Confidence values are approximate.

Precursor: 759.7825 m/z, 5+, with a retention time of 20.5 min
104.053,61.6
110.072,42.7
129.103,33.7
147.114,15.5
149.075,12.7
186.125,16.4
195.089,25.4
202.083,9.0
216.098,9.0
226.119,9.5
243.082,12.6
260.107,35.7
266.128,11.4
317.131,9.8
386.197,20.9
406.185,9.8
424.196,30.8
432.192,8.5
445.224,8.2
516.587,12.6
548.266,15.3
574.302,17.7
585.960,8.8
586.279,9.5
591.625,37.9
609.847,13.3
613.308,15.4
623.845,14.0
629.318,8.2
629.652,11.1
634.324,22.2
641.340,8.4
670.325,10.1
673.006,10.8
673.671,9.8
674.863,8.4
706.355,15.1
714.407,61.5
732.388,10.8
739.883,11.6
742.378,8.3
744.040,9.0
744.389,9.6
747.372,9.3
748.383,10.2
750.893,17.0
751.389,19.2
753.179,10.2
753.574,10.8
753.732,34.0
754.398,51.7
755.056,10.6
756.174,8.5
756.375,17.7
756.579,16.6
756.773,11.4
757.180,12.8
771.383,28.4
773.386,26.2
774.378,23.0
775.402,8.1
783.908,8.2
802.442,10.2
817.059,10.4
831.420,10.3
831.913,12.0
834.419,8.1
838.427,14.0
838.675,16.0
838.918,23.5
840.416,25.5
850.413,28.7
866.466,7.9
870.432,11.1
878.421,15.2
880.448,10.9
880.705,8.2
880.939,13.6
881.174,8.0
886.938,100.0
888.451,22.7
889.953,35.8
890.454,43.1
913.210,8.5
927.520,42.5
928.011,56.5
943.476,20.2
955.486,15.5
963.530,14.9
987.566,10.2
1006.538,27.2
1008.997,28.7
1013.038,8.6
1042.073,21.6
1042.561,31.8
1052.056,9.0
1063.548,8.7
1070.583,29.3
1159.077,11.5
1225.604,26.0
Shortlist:
  MQGKPVKYSQVTMSNVMLPQHANPSGNVHGGEIMK: confident
Modified residues: none | Mass error: +6.2 ppm | Matched intensity: 54% | Protein match: Acyl-CoA hydrolase (DEACI_0894, A0A8S0WEL1) | Residues: 1-35 | Taxon: Acididesulfobacillus acetoxydans | Measured neutral mass: 3793.876 Da | Order not shown by the fragments: M1-Q2, P5-V6, K7-Q10, T12-M13, P19-Q20, H21-A22, P24-V28, G30-M34
Marked peaks: imm M at 104.053 | imm H at 110.072 | y1-H2O at 129.103 | y1 at 147.114 | internal-GK at 186.125 | internal-HG at 195.089 | internal-SN at 202.083 | internal-SQ at 216.098 | internal-PQ at 226.119 | b2-NH3 at 243.082 | b2 at 260.107 | internal-QH at 266.128 | b3 at 317.131 | y7++ at 386.197 | internal-MSNV at 432.192 | b4 at 445.224 | y15+++ at 516.587 | b10++ at 574.302 | y17+++ at 591.625 | y12++ at 613.308 | b11++ at 623.845 | y18+++ at 629.318 | y18+++ M+1 at 629.652 | y6 at 634.324 | b6 at 641.340 | y13++ at 670.325 | y19+++ at 673.006 | b13++ at 739.883 | y21+++ at 744.040 | precursor-H2O^5 at 756.174 | precursor-NH3^5 at 756.375 | precursor-NH3^5 M+1 at 756.579 | precursor-NH3^5 M+2 at 756.773 | y7 at 771.383 | y15++ at 774.378 | b15-H2O++ at 831.420 | b15-NH3++ at 831.913 | b15++ at 840.416 | y24+++ at 850.413 | y17-NH3++ at 878.421 | b16-H2O++ at 880.939 | y17++ at 886.938 | b16++ at 889.953 | b16++ M+1 at 890.454 | y18++ at 943.476 | b17++ at 955.486 | y19++ at 1008.997 | y22++ at 1159.077 | y12 at 1225.604

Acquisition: The analysed material came from Acididesulfobacillus acetoxydans. Conditions of this sample: strain: DSM 29876; material: cells; medium: anoxic basal medium with glycerol and yeast extract; time: mid-exponential phase; treatment: sulfate as electron acceptor (20 mM sulfate). Digestion protease: trypsin. The fragmentation method was HCD, and the measurements were made on Orbitrap Exploris 480.